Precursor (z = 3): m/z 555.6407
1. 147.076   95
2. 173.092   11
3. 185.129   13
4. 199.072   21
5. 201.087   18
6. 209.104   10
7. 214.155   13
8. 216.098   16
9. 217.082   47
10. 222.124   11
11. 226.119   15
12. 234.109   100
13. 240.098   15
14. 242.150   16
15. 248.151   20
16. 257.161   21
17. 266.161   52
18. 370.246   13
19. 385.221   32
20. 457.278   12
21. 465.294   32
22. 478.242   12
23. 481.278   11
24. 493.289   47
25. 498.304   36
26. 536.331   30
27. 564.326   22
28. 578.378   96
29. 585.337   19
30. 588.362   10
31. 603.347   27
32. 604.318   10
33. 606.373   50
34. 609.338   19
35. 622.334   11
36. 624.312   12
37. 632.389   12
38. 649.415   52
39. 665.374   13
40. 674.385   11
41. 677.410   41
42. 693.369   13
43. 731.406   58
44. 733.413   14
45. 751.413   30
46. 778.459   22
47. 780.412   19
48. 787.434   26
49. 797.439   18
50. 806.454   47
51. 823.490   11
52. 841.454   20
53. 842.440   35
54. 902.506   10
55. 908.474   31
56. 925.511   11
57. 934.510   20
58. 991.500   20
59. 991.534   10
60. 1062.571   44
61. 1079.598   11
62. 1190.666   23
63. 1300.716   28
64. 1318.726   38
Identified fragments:
* 234.11 = y2
* 578.38 = a5
* 147.08 = y1
* 731.41 = y7
* 266.16 = b2
* 649.42 = a6
* 606.37 = b5
* 493.29 = b4
* 217.08 = y2-NH3
* 806.45 = b7
* 1062.57 = b10
* 677.41 = b6
* 1318.73 = b12
* 842.44 = y8-NH3
* 465.29 = a4
* 385.22 = int. QGAK
* 751.41 = b14-NH3++
* 1300.72 = b12-H2O
* 603.35 = y5
* 1190.67 = b11
* 778.46 = a7
* 257.16 = int. KQ
* 248.15 = b2-H2O
* 934.51 = b8
* 841.45 = y8-H2O
* 585.34 = y5-H2O
* 201.09 = int. AE
* 216.10 = y2-H2O
* 242.15 = int. QI
* 214.16 = int. QI-CO
* 370.25 = int. KQI
* 185.13 = int. LA
* 457.28 = int. KQIS
* 173.09 = int. AE-CO
* 674.39 = y6
* 991.53 = b9
* 588.36 = b5-H2O
Proposed peptide: HKQVLAEQGAKQISQ - secure, 99%
Modifications: none
Molecular formula: C71H121N23O23
Protein: NADH dehydrogenase [ubiquinone] flavoprotein 1, mitochondrial (nuo-1, Q17880)
Organism: Caenorhabditis elegans
Precursor neutral mass: 1663.900 Da

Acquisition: This one is from Caenorhabditis elegans. Sample conditions: strain: syp-4::ha(ie29); gfp::cosa-1(meIs8); genotype: HA-tagged SYP-4, GFP-tagged COSA-1; material: meiotic nuclei from germline; time: young adult (48 hours after L1); medium: peptone-enriched nematode growth medium with E. coli OP50; treatment: bait: anti-HA antibody (SYP-4::HA); extract: anti-HA immunoprecipitation, in-gel digestion. Enzymatic digestion was performed using chymotrypsin.